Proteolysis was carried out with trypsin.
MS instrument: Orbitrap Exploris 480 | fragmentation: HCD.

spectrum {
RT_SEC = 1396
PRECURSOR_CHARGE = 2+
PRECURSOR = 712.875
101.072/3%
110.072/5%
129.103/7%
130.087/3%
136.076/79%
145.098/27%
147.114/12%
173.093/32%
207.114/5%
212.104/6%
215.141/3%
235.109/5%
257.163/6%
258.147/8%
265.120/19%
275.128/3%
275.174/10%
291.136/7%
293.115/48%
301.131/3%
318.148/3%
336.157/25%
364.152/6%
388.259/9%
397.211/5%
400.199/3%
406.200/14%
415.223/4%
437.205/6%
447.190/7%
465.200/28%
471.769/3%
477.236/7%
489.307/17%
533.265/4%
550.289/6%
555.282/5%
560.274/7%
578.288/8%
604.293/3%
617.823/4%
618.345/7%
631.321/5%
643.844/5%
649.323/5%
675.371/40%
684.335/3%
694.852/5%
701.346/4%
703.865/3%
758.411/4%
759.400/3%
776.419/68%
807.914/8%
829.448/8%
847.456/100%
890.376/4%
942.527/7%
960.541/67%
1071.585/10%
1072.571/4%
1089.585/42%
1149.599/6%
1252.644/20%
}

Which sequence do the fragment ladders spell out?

The precursor m/z of 712.875 at charge 2+ translates to a neutral mass of 1423.735 Da.

Beginning at water plus a proton (19.018), read the y ions from the C-terminus:
y1 147.114: +128.096 = K
y2 275.174: +128.060 = Q
y3 388.259: +113.085 = L/I
y4 489.307: +101.048 = T
y5 618.345: +129.038 = E
y6 675.371: +57.026 = G
y7 776.419: +101.048 = T
y8 847.456: +71.037 = A
y9 960.541: +113.085 = L/I
y10 1089.585: +129.044 = E
y11 1252.644: +163.059 = Y
Last y ion to whole peptide (MH+): 172.10 = tentatively A + T, order unknown

The b ladder begins at 1.007 (a proton) and is read from the N-terminus:
b2 173.093: +172.086 = tentatively A + T, order unknown
b3 336.157: +163.064 = Y
b4 465.200: +129.043 = E
b5 578.288: +113.088 = L/I
b6 649.323: +71.035 = A

So far the sequence reads <gap 172.086>YELATGETLQK, with masses in place of the unread parts. I and L are not distinguished.

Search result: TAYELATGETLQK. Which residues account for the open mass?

Gap 172.086 -> TA (172.085)
Its calculated mass is 1423.719 Da, and the precursor gives 1423.735.

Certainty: 0.99
Fragment assignments: 101.072 (immonium Q), 129.103 (y1-H2O), 130.087 (y1-NH3), 136.076 (immonium Y), 145.098 (a2), 147.114 (y1), 173.093 (b2), 207.114 (int AY-CO), 215.141 (int TL), 235.109 (int AY), 257.163 (y2-H2O), 258.147 (y2-NH3), 265.120 (int YE-CO), 275.174 (y2), 293.115 (int YE), 318.148 (b3-H2O), 336.157 (b3), 364.152 (int AYE), 388.259 (y3), 406.200 (int YEL), 415.223 (y8-H2O^2), 437.205 (a4), 447.190 (b4-H2O), 465.200 (b4), 471.769 (y9-H2O^2), 477.236 (int AYEL), 489.307 (y4), 550.289 (a5), 560.274 (b5-H2O), 578.288 (b5), 617.823 (y11-H2O^2), 618.345 (y5), 649.323 (b6), 675.371 (y6), 703.865 (prec-H2O^2), 758.411 (y7-H2O), 776.419 (y7), 829.448 (y8-H2O), 847.456 (y8), 942.527 (y9-H2O), 960.541 (y9), 1089.585 (y10), 1252.644 (y11)